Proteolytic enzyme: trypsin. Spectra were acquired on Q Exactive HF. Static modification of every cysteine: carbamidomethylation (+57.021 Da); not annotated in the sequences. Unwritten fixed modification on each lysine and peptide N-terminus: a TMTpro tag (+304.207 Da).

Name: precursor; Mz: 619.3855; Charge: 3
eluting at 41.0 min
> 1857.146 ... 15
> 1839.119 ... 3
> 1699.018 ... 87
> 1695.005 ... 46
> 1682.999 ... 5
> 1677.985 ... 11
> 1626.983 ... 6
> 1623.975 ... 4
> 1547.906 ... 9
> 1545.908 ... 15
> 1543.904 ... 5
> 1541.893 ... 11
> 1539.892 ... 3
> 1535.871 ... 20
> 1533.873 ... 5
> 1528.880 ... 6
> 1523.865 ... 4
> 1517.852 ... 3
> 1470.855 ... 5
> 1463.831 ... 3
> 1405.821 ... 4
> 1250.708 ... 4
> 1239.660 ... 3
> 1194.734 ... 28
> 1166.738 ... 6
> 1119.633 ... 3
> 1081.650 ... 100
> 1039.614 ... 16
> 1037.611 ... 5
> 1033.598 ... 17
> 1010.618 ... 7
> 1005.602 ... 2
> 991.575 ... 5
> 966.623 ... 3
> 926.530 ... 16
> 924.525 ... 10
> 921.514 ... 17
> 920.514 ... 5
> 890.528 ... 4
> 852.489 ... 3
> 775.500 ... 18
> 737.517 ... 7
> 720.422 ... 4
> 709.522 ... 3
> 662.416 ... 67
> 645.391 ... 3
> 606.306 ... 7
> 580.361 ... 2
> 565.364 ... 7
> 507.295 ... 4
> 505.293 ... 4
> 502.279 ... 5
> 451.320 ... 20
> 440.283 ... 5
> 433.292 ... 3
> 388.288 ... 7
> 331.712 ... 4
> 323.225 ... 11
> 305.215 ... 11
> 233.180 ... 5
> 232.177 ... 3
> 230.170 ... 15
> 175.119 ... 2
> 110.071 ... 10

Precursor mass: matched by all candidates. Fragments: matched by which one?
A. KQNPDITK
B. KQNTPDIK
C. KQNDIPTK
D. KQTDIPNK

D
Number of matched b and y ions: 6 for A, 6 for B, 6 for C and 14 for D.

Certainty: 99%
Assignments: y1+ +K = 451.320, y2+ +N = 565.364, y3+ +P = 662.416, y3++ = 331.712, y4+ +I = 775.500, y5+ +D = 890.528, y6+ +T = 991.575, y7+ +Q = 1119.633, b1+ +K = 737.517, b2++ +Q = 433.292, b3+ +T = 966.623, b4+ +D = 1081.650, b5+ +I = 1194.734, b7+ +PN = 1405.821, y3-NH3+ = 645.391, a1+ = 709.522, a5+ = 1166.738, whole tag = 305.215